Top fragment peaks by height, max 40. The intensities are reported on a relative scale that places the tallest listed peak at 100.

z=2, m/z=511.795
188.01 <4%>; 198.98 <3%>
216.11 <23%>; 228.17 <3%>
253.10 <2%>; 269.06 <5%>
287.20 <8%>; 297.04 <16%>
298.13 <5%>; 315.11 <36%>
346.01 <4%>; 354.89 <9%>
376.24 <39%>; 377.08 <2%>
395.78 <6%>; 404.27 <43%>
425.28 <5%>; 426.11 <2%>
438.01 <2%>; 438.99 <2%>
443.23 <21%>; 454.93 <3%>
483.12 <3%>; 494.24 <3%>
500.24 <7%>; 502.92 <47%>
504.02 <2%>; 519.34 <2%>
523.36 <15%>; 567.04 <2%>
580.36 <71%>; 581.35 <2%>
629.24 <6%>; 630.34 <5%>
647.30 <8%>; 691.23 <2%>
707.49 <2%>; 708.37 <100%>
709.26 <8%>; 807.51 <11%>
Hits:
* NTVQGFK(tmt) - confident
Calculated monoisotopic mass: 1021.5759 Da
Share of listed intensity explained: 91%
Bonds covered: 6 of 6
Precursor neutral mass: 1021.575 Da
Order not shown by the fragments: none
Fragment matches:
188.01 <4%> "a2"; 198.98 <3%> "b2-NH3"
216.11 <23%> "b2"; 228.17 <3%> "none"
253.10 <2%> "none"; 269.06 <5%> "none"
287.20 <8%> "a3"; 297.04 <16%> "b3-H2O"
298.13 <5%> "none"; 315.11 <36%> "b3"
346.01 <4%> "none"; 354.89 <9%> "y4^2"
376.24 <39%> "y1"; 377.08 <2%> "y1 iso1"
395.78 <6%> "none"; 404.27 <43%> "y5^2"
425.28 <5%> "b4-H2O"; 426.11 <2%> "none"
438.01 <2%> "none"; 438.99 <2%> "none"
443.23 <21%> "b4"; 454.93 <3%> "y6^2"
483.12 <3%> "b5-NH3"; 494.24 <3%> "none"
500.24 <7%> "b5"; 502.92 <47%> "precursor-H2O^2"
504.02 <2%> "none"; 519.34 <2%> "none"
523.36 <15%> "y2"; 567.04 <2%> "none"
580.36 <71%> "y3"; 581.35 <2%> "y3 iso1"
629.24 <6%> "b6-H2O"; 630.34 <5%> "none"
647.30 <8%> "b6"; 691.23 <2%> "none"
707.49 <2%> "none"; 708.37 <100%> "y4"
709.26 <8%> "y4 iso1"; 807.51 <11%> "y5"

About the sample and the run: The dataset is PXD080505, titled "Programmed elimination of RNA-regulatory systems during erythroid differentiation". Species in the dataset: Homo sapiens and Mus musculus. Experimental condition: material: sorted blood reticulocytes; method: TMT multiplexed, SPS-MS3 with FAIMS; fraction: BPRP fraction 12. Digest: trypsin. Ions fragmented via CID. Low-resolution MS/MS; allow 0.5 m/z on fragment masses.